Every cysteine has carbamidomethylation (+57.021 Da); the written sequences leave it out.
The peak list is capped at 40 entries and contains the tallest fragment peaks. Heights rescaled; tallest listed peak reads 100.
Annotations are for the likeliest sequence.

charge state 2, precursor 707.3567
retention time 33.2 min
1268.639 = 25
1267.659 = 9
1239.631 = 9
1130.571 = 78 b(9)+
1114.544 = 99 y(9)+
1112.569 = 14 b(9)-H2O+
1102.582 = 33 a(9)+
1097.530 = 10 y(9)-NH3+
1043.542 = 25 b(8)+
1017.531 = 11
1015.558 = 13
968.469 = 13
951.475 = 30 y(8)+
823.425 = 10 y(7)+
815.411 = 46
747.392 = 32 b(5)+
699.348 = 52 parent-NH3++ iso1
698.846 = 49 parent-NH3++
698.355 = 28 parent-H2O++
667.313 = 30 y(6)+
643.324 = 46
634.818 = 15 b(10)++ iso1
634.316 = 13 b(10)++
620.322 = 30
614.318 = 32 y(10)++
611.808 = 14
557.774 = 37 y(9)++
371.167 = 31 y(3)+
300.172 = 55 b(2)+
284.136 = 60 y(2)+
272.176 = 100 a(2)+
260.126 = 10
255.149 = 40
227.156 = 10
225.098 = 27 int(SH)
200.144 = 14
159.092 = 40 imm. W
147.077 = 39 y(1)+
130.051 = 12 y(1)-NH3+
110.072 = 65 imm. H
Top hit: WLYQRPQASHQ
P(correct): 0.99
Mods: none
Calculated mass: 1412.6949 Da
Explained intensity: 78%
Bond coverage: 8 of 10

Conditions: This one is from Homo sapiens. Precursors were fragmented using HCD.